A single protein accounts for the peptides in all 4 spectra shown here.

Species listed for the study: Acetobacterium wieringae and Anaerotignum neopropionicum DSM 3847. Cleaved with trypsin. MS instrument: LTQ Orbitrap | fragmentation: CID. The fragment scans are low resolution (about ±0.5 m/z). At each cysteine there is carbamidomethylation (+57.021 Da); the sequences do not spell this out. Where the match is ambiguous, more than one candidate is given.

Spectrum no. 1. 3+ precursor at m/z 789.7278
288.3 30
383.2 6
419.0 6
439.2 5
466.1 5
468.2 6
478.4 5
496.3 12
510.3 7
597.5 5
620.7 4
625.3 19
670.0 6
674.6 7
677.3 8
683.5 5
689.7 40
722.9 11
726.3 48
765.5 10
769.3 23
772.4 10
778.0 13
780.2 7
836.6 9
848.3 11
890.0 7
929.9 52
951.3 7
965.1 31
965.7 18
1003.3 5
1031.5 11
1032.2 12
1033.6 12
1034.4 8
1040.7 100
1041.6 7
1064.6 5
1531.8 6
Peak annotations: 288.3 y2 +LR, 765.5 y6, 836.6 y7 +A, 419.0 y7^2, 1064.6 y9 +LD, 848.3 y15^2, 929.9 y16^2 +Y, 965.1 y17^2 +A, 1033.6 y18^2 +H, 689.7 y18^3, 439.2 b4, 510.3 b5 +A, 1003.3 b9, 1531.8 b14, 1040.7 b19^2, 1031.5 b19-H2O^2
Best match: TTVHAYTNDQATLDAPHKDLR
Conf.: confident
Could also be: none close

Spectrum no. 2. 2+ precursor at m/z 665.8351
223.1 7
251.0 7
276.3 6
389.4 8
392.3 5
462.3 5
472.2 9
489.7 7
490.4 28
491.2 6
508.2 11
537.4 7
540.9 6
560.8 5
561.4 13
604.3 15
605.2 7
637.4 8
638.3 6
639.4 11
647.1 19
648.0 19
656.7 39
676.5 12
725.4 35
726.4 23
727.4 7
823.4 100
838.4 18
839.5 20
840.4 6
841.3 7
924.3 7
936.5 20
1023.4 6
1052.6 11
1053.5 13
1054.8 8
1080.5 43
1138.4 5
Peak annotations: 276.3 y2 +TR, 389.4 y3 +L, 490.4 y4 +T, 561.4 y5 +A, 676.5 y6 +D, 823.4 y7 +F, 936.5 y8 +L, 1080.5 y10 +GS, 540.9 y10^2, 251.0 b2 +SY, 508.2 b5 +GSL, 841.3 b8 +FDA, 637.4 b6-H2O, 924.3 b9-H2O, 1138.4 b11-H2O, 223.1 a2, 656.7 parent-H2O^2
Best match: SYGSLFDATLTR
Conf.: confident
Could also be: none close

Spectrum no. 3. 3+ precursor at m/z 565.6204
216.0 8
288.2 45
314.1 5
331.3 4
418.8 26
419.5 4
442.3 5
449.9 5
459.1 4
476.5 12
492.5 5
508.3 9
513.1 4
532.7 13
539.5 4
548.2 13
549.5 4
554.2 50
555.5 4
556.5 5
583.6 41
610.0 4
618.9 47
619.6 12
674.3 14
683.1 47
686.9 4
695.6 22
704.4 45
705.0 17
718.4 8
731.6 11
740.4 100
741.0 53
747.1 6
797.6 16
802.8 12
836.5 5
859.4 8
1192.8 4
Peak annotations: 288.2 y2 +LR, 836.5 y7, 418.8 y7^2, 476.5 y8^2 +D, 532.7 y9^2 +L, 583.6 y10^2 +T, 618.9 y11^2 +A, 683.1 y12^2 +Q, 740.4 y13^2 +D, 797.6 y14^2 +N, 216.0 b2 +TN, 331.3 b3 +D, 459.1 b4 +Q, 859.4 b8, 704.4 b13^2, 610.0 y11-H2O^2, 731.6 y13-H2O^2, 314.1 b3-NH3, 442.3 b4-NH3, 695.6 b13-H2O^2, 674.3 y12-H2O^2 or y12-NH3^2
Best match: TNDQATLDAPHKDLR
Conf.: confident
Could also be: none close

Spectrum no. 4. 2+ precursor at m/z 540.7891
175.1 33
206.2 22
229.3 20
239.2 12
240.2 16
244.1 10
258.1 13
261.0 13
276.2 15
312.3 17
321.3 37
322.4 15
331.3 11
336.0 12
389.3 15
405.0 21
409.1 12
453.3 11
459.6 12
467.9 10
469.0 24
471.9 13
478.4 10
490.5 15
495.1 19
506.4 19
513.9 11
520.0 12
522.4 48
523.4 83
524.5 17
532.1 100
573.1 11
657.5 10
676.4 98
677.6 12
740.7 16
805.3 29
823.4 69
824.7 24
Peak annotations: 175.1 y1 +R, 276.2 y2 +T, 389.3 y3 +L, 676.4 y6 +DAT, 823.4 y7 +F, 469.0 y8^2 +L, 258.1 b3 +GSL, 532.1 parent-H2O^2, 677.6 y6 isotope
Best match: GSLFDATLTR
Conf.: confident
Could also be: none close

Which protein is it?
Glyceraldehyde-3-phosphate dehydrogenase (gap, A0A5D0WNV3, Acetobacterium wieringae).

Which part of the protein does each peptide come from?
TTVHAYTNDQATLDAPHKDLR (176-196), TNDQATLDAPHKDLR (182-196), SYGSLFDATLTR (285-296), GSLFDATLTR (287-296).

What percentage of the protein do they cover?
10%, that is 33 of 334 residues.